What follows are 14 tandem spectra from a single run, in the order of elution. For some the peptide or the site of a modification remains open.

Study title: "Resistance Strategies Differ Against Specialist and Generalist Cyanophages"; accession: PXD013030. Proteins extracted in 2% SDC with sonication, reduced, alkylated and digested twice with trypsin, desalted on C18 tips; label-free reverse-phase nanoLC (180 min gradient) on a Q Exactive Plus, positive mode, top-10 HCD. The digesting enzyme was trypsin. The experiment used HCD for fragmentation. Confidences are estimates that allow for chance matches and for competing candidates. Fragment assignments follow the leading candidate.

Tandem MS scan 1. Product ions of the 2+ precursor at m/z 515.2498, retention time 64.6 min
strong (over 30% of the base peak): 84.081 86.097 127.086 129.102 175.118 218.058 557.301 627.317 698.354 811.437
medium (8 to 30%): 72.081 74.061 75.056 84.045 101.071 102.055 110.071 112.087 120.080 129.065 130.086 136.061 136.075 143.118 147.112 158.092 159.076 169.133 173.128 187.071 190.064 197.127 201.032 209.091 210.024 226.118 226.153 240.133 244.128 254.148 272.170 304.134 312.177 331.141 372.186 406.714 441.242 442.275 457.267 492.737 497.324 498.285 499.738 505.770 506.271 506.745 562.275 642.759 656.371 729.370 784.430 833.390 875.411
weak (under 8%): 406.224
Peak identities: y1 +R 175.118, y2 +H 312.177, y5 +ESV 627.317, y6 +A 698.354, y7 +I 811.437, y7^2 406.224, b2 +GC(+57.02) 218.058, b3 +I 331.141, y1-NH3 158.092, a2 190.064, Imm-V 72.081, Imm-E-H2O 84.045, Imm-L/I 86.097, Imm-E 102.055, Imm-H 110.071, Imm-R-NH3 112.087
Likeliest peptide: GC(+57.02)IAESVHR picked at isotope +1 99%
Theoretical neutral mass: 1027.4869 Da
Share of listed intensity explained: 37%
Precursor neutral mass: 1028.485 Da (M+1 peak)
Order not fixed by the main ion series: G1-C2, E5-V7

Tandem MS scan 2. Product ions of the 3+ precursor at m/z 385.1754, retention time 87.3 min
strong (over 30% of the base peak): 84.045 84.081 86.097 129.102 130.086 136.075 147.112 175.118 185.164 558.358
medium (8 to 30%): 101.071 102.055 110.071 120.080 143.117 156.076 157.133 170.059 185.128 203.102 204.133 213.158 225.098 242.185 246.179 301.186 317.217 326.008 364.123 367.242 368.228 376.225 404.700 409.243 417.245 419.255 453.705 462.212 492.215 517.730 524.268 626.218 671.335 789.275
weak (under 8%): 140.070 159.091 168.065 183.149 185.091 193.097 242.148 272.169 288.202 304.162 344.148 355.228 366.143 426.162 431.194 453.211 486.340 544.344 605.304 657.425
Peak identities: y1 +K 147.112, y2 +V 246.179, y3 +Y 409.243, y4 +D 524.268, y5 +F 671.335, y6^2 +H 404.700, y7^2 +N(+0.98) 462.212, y1-H2O 129.102, y1-NH3 130.086, y7-H2O^2 453.211, y7-NH3^2 453.705, y8-H2O^2 517.730, a2 203.102, int. FDY 426.162, Imm-E-H2O 84.045, Imm-K-NH3 84.081, Imm-E 102.055, Imm-H 110.071, Imm-F 120.080, Imm-Y 136.075
Likeliest peptide: TEN(+0.98)HFDYVK 99%
Theoretical neutral mass: 1152.5088 Da
Error: -3.8 ppm
Share of listed intensity explained: 43%
Precursor neutral mass: 1152.504 Da
Order not fixed by the main ion series: T1-E2

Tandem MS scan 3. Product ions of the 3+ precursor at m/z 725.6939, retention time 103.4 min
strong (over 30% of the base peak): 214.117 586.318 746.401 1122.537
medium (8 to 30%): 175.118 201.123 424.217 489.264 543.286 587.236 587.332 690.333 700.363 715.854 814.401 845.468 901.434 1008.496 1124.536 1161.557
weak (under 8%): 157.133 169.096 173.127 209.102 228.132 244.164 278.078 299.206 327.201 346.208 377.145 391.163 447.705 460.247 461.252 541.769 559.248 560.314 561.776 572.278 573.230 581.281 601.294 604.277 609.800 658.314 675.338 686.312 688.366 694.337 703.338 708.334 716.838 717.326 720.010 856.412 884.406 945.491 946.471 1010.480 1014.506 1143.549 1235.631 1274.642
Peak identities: y5 489.264, y6 +P 586.318, y7 +N 700.363, y8 +N 814.401, y9 +S 901.434, y10 +I 1014.506, y11 +E 1143.549, y11^2 572.278, b2 +IS 201.123, b8 945.491, b10 +SE 1161.557, b10^2 581.281, b11 +I 1274.642, y9-NH3 884.406, a2 173.127, prec-NH3^3 720.010
Likeliest peptide: ISTTK(+57.02)IEDSEISNNPPGSTK 20% / ISTTKIE(+57.02)DSEISNNPPGSTK 5% / other 75%
The fragments leave the site open.
Precursor neutral mass: 2174.060 Da

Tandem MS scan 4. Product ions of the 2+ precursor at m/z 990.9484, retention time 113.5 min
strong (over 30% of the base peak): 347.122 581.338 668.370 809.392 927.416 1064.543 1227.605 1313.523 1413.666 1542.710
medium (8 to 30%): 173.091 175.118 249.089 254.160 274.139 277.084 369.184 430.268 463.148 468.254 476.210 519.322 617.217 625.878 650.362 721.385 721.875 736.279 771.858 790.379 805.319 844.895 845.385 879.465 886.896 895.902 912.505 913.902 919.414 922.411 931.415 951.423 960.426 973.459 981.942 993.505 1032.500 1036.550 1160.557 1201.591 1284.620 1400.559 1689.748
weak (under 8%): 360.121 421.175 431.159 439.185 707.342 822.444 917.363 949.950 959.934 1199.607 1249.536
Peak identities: y4 439.185, y13 1313.523, y14 +S 1400.559, b2 +RP 254.160, b3 +D 369.184, b4 +V 468.254, b5 +I 581.338, b6 +S 668.370, b8 +PG 822.444, b9 +G 879.465, b10 +N 993.505, b11 +A 1064.543, b12 +Y 1227.605, b13 +G 1284.620, b14 +E 1413.666, b14^2 707.342, b15 +E 1542.710, b15^2 771.858, b16 +M(+15.99) 1689.748, b16^2 845.385, b17^2 +T 895.902, b18^2 +A 931.415, y2-H2O 173.091, y3-H2O 274.139, y4-H2O 421.175, y7-H2O 736.279, y13-CH4SO 1249.536, b6-H2O 650.362, b17-H2O^2 886.896, b18-H2O^2 922.411, a11 1036.550, a12 1199.607, prec-H2O^2 981.942, int. M(+15.99)T 249.089, int. EM(+15.99) 277.084, int. GEEM(+15.99) 463.148
Likeliest peptide: RPDVISPGGNAYGEEM(+15.99)TAT 99%
Theoretical neutral mass: 1979.8895 Da
Error: -3.6 ppm
Share of listed intensity explained: 64%
Precursor neutral mass: 1979.882 Da
Order not fixed by the main ion series: R1-P2, P7-G8

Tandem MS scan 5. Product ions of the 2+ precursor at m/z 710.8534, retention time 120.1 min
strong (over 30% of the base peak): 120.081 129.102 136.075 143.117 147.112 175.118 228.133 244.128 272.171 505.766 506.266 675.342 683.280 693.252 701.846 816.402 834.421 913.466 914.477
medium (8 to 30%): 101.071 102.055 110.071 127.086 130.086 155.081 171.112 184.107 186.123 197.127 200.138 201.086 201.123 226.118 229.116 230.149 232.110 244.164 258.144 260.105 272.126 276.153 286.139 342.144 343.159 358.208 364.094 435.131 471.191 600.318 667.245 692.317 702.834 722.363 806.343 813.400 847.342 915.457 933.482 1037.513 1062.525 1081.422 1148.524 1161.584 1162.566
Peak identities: y2 +KE 276.153, y7 834.421, y8 +V 933.482, y9 +E 1062.525, y10 +V 1161.584, b2 +QM 260.105, y2-H2O 258.144, y7-H2O 816.402, b3-NH3 342.144, b4-NH3 471.191, a1 101.071, a2 232.110, prec-H2O^2 701.846, Imm-E 102.055
Likeliest peptide: QMVEVQDTITKE 80% / other 20%
Precursor neutral mass: 1419.692 Da

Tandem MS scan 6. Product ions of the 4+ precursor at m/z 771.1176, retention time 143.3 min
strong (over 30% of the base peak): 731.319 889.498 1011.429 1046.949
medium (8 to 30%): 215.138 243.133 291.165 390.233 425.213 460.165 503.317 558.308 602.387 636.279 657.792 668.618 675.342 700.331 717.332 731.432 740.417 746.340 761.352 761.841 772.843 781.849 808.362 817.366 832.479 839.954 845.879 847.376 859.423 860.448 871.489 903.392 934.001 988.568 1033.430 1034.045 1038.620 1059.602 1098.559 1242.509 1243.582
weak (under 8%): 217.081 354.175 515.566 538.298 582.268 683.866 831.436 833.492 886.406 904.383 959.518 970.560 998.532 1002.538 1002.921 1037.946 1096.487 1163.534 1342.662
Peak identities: y3 +SGK 291.165, y4 +V 390.233, y5 +L 503.317, y6 +V 602.387, y7 +E 731.432, y8 +T 832.479, y9 +G 889.498, y10 +V 988.568, y11 +A 1059.602, b7 886.406, b11^2 657.792, b12^2 +F 731.319, b13^2 +T 781.849, b14^2 +A 817.366, b15^2 +G 845.879, b16^2 +D 903.392, b17^3 +T 636.279, b18^2 +D 1011.429, b19^2 +A 1046.949, b20^2 +V 1096.487, y9-H2O 871.489, y10-H2O 970.560, b13-H2O^2 772.843, b14-H2O^2 808.362, b18-NH3^2 1002.921, b19-H2O^2 1037.946, int. DT 217.081
Likeliest peptide: RSFEQTHGENQFTAGDTDAVGTEVLVSGK picked at isotope +1 99%
Theoretical neutral mass: 3079.4483 Da
Share of listed intensity explained: 60%
Precursor neutral mass: 3080.441 Da (M+1 peak)
Order not fixed by the main ion series: R1-H7, G8-Q11, S27-K29

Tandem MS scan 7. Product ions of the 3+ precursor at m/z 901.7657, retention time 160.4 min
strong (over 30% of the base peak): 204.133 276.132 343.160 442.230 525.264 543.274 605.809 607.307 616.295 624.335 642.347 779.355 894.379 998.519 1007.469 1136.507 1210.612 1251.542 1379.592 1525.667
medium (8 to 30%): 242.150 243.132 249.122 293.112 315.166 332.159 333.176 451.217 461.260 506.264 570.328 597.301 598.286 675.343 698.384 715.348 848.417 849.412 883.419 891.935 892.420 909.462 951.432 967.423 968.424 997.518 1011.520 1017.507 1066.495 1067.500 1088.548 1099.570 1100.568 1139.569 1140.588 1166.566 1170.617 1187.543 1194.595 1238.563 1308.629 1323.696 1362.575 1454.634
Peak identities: y2 +GK 204.133, y3 +E 333.176, y7 779.355, y8 +D 894.379, y9 +L 1007.469, y10 +E 1136.507, y11 +D 1251.542, y12 +Q 1379.592, b5 570.328, b6 +Q 698.384, b9 +QNA 1011.520, b9^2 506.264, b10 +Q 1139.569, b11 +A 1210.612, b11^2 605.809, b12 +L 1323.696, b15^2 +QDE 848.417, y3-H2O 315.166, y11-CH4SO 1187.543, y12-NH3 1362.575, b11-NH3^2 597.301, int. AQEI 442.230
Likeliest peptide: KAQEIQQNAQALQDELDGM(+15.99)EIEGK picked at isotope +1 99%
Theoretical neutral mass: 2701.2865 Da
Share of listed intensity explained: 38%
Precursor neutral mass: 2702.275 Da (M+1 peak)
Order not fixed by the main ion series: K1-I5, Q7-A9, G18-I21, G23-K24

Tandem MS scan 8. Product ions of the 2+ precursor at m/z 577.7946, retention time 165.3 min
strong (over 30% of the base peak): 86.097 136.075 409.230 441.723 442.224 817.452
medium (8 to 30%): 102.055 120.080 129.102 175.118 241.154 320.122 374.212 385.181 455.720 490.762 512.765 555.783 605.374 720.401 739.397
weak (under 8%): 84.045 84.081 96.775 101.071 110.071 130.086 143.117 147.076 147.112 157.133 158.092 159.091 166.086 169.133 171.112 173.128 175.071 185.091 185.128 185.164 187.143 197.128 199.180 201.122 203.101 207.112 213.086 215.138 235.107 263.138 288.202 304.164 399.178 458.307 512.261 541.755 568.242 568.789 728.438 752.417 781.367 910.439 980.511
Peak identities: y1 +R 175.118, y2 +L 288.202, y4 +AV 458.307, y5 +F 605.374, y6 +D 720.401, y7 +P 817.452, y7^2 409.230, y8 +Y 980.511, y8^2 490.762, b2 +SS 175.071, y1-NH3 158.092, b3-H2O 320.122, a2 147.076, prec-H2O^2 568.789, int. AV-CO 143.117, int. AV 171.112, int. PD-CO 185.091, int. PD 213.086, Imm-L/I 86.097, Imm-F 120.080, Imm-Y 136.075
Likeliest peptide: SSYPDFAVLR 99%
Theoretical neutral mass: 1153.5768 Da
Error: -1.8 ppm
Share of listed intensity explained: 47%
Precursor neutral mass: 1153.575 Da
Order not fixed by the main ion series: A7-V8

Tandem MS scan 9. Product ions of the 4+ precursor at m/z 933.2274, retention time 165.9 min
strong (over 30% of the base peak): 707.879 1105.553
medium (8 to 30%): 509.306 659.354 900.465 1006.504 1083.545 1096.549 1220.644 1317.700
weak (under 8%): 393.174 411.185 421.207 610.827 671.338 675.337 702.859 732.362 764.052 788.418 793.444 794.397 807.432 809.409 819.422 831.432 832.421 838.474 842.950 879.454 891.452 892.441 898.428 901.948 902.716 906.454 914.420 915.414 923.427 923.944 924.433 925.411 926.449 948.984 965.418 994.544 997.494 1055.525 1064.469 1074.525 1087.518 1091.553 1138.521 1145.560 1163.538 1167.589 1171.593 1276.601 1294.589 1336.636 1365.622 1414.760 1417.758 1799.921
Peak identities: none
Likeliest peptide: no reliable match
Precursor neutral mass: 3728.880 Da

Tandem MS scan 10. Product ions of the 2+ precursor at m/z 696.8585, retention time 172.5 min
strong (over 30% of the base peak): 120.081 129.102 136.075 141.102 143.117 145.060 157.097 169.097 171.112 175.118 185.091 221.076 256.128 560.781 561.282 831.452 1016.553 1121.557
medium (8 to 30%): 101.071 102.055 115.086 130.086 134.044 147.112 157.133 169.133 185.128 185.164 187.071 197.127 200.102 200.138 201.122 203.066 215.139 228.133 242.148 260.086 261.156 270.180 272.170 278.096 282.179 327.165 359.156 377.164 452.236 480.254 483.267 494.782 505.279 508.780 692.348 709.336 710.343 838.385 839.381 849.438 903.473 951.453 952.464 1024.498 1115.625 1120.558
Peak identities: y1 +D 134.044, y2 +S 221.076, y3 +G 278.096, y4 +V 377.164, b2 +SP 185.091, b3 +A 256.128, b4 +A 327.165, b9 903.473, b9^2 452.236, b10 +L 1016.553, b10^2 508.780, b11 +V 1115.625, y2-H2O 203.066, y3-H2O 260.086, y4-H2O 359.156, y11-NH3 1120.558, y11-NH3^2 560.781, a2 157.097, a3 228.133, int. AAG 200.102, int. LVG 270.180, int. PFFL 505.279, Imm-F 120.081
Likeliest peptide: SPAAGKPFFLVGSD 99%
Theoretical neutral mass: 1391.7085 Da
Error: -4.4 ppm
Share of listed intensity explained: 37%
Precursor neutral mass: 1391.702 Da
Order not fixed by the main ion series: S1-P2, G5-F9

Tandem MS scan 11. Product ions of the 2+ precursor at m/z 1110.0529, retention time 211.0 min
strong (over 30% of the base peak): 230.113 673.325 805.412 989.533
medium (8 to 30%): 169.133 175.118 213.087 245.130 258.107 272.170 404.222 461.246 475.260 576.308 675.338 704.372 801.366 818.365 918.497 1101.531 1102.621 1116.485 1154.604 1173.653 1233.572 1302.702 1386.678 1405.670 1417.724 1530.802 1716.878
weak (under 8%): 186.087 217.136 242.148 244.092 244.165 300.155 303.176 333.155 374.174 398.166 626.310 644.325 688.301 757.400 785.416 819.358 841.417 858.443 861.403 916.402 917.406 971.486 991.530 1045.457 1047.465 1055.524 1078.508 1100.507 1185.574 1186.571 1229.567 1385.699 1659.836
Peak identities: y1 +R 175.118, y2 +Q 303.176, y3 +T 404.222, y4 +A 475.260, y5 +T 576.308, y6 +Q 704.372, y7 +T 805.412, y8 +L 918.497, y9 +A 989.533, y10 +I 1102.621, y11 +A 1173.653, y12 +E 1302.702, y13 +D 1417.724, y14 +L 1530.802, y15 +E 1659.836, y16 +G 1716.878, b2 +LM 245.130, b3 +E 374.174, b6 +QGE 688.301, b7 +L 801.366, b8 +D 916.402, b9 +E 1045.457, b10 +A 1116.485, b11 +I 1229.567, y14-NH3^2 757.400, a2 217.136, int. QG 186.087, int. TQ 230.113, int. EQ 258.107, int. GEL 300.155, b8 13C 917.406
Likeliest peptide: LMEQGELDEAIALTQTATQR picked at isotope +1 99%
Theoretical neutral mass: 2217.0947 Da
Share of listed intensity explained: 67%
Precursor neutral mass: 2218.091 Da (M+1 peak)
Order not fixed by the main ion series: L1-M2

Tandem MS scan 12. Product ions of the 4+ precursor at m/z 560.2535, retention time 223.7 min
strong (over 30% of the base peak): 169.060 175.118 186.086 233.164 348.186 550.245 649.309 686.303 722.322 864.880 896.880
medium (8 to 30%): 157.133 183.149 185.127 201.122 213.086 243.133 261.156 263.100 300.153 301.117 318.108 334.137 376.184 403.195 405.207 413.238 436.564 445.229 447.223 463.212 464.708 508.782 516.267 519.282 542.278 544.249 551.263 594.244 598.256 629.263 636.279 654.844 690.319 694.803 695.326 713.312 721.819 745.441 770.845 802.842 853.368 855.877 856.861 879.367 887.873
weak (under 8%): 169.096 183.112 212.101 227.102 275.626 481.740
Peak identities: y2 +NK 261.156, y3 +S 348.186, y4 +D 463.212, y5 +S 550.245, y5^2 275.626, y6 +V 649.309, y13^2 694.803, y15^2 +SE 802.842, y16^2 +T 853.368, y17^2 +S 896.880, b2 +GQ 186.086, y12-H2O^2 629.263, y15-CH4SO^2 770.845, y17-CH4SO^2 864.880, y17-H2O^2 887.873, b2-NH3 169.060
Likeliest peptide: GQFISTSEIDALAAM(+15.99)VSDSNK with a potassium ion in place of a proton (+37.956 Da); the site is not settled 90%
Precursor neutral mass: 2236.985 Da

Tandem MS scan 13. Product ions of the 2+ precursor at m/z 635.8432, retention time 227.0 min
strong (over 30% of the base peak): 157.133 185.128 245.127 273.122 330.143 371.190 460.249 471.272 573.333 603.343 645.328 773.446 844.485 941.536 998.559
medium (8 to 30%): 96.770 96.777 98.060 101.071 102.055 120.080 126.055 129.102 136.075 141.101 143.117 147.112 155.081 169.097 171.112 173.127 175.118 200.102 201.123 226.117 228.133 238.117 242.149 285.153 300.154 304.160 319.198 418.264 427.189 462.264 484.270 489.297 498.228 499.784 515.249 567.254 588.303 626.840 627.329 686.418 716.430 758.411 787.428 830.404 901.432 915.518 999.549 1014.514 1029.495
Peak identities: y1 +R 175.118, y2 +E 304.160, y4 +GV 460.249, y5 +L 573.333, y6 +L 686.418, y7 +S 773.446, y8 +A 844.485, y9 +P 941.536, y9^2 471.272, y10 +G 998.559, y10^2 499.784, b1 +(+27.99)-P 126.055, b2 +F 273.122, b3 +G 330.143, b5 +PA 498.228, y9-H2O^2 462.264, b6-H2O 567.254, a1 98.060, a2 245.127, prec-H2O^2 626.840, prec-NH3^2 627.329, int. PA-CO 141.101, int. LG-CO 143.117, int. GP 155.081, int. PA 169.097, int. LG 171.112, int. SL-CO 173.127, int. SL 201.123, int. GPA 226.117, Imm-E 102.055, Imm-F 120.080
Likeliest peptide: (+27.99)-PFGPASLLGVER 85% / other 15%
Theoretical neutral mass: 1269.6717 Da
Error: +0.1 ppm
Share of listed intensity explained: 59%
Precursor neutral mass: 1269.672 Da
Order not fixed by the main ion series: G9-V10

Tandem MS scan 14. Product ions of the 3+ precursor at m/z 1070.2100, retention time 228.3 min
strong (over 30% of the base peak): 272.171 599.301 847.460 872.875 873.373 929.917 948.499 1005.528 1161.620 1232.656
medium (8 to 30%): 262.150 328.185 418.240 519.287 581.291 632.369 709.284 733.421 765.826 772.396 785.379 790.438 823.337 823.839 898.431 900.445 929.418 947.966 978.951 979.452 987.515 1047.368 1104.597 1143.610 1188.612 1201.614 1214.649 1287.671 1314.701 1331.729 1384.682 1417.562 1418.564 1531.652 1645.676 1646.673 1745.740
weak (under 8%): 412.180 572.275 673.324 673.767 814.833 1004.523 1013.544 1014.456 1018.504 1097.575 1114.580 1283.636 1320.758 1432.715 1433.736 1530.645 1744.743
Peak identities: y2 +PR 272.171, y5 +NAD 572.275, y7 +SL 772.396, y8 +Q 900.445, y9 +I 1013.544, y10 +T 1114.580, y11 +S 1201.614, y12 +L 1314.701, b11 1097.575, b13 +AD 1283.636, b14 +T 1384.682, b18^2 898.431, b19^2 +V 947.966
Likeliest peptide: VGIASYGAH(+57.02)LAADTPADQVLSTIQSLNADPR 20% / (+57.02)-VGIASYGAHLAADTPADQVLSTIQSLNADPR 10% / other 70%
The fragments leave the site open.
Precursor neutral mass: 3207.608 Da